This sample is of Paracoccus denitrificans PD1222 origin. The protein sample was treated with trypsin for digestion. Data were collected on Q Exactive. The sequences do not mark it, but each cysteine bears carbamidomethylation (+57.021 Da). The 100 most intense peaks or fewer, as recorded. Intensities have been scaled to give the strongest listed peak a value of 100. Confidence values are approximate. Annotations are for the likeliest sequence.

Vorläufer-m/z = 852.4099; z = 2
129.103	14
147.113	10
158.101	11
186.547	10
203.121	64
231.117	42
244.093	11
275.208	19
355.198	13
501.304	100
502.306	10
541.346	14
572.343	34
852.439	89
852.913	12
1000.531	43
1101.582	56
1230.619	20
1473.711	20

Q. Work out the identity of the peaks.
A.
y1-H2O: 129.103
y1: 147.113
a2: 203.121
b2: 231.117
int. DQ: 244.093
y2: 275.208
int. PEK: 355.198
y4: 501.304
y4 isotope: 502.306
y5: 572.343
y9: 1000.531
y10: 1101.582
y11: 1230.619
y13: 1473.711

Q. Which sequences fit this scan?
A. MVDQETGEEIAPEKK (very high)

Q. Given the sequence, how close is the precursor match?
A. Theoretical m/z = 852.4115, thus error = -1.8 ppm.

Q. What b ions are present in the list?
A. b2.

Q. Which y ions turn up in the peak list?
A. y1, y2, y4, y5, y9, y10, y11 and y13.

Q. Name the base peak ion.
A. Ion: y4. m/z: 501.304. Corresponds to the last 4 residues (PEKK), charge 1+.